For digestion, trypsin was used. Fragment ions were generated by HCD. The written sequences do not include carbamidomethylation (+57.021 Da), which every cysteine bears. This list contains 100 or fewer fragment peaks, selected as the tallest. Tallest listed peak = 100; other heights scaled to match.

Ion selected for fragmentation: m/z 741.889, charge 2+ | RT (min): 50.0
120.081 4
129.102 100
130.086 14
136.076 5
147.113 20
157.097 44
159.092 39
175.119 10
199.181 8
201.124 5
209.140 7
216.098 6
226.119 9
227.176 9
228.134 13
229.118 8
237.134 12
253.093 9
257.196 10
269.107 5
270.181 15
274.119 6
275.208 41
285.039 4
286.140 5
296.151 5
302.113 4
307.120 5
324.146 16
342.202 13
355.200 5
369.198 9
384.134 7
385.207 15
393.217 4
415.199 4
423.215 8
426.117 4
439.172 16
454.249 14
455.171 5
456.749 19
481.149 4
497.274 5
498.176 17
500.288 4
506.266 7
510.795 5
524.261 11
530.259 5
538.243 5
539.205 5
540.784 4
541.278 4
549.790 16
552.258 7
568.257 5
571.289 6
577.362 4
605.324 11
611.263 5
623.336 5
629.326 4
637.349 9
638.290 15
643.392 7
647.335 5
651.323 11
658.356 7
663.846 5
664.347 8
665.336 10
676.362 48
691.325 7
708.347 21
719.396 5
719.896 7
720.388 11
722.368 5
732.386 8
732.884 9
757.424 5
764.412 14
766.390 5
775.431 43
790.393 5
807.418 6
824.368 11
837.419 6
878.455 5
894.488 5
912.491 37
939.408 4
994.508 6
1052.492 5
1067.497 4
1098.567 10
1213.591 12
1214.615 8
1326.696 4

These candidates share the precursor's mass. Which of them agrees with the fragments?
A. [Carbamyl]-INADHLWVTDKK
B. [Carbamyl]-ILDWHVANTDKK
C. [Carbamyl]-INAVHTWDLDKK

[Carbamyl]-ILDWHVANTDKK, choice B. Matched b and y fragment ions: 5 for A, 19 for B and 5 for C.

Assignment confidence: near certain
Ions assigned:
a(1)	129.10
y(1)-NH3	130.09
y(1)	147.11
b(1)	157.10
immonium W	159.09
internal-LD-CO	201.12
internal-HV-CO	209.14
internal-NT	216.10
internal-LD	229.12
internal-HV	237.13
y(2)-H2O	257.20
b(2)	270.18
internal-DW-CO	274.12
y(2)	275.21
internal-WH-CO	296.15
internal-DW	302.11
internal-WH	324.15
b(3)	385.21
internal-LDW	415.20
internal-WHV	423.22
internal-DWH	439.17
y(8)(2+)	456.75
internal-DWHV	538.24
y(9)-H2O(2+)	540.78
y(9)-NH3(2+)	541.28
y(9)(2+)	549.79
internal-LDWH	552.26
b(4)	571.29
y(5)	605.32
y(6)-H2O	658.36
y(11)(2+)	663.85
y(11)(2+) iso1	664.35
y(6)	676.36
b(5)	708.35
parent-H2O(2+)	732.88
y(7)-H2O	757.42
y(7)	775.43
b(6)	807.42
b(7)	878.46
y(8)-H2O	894.49
y(8)	912.49
y(9)	1098.57
y(10)	1213.59
y(11)	1326.70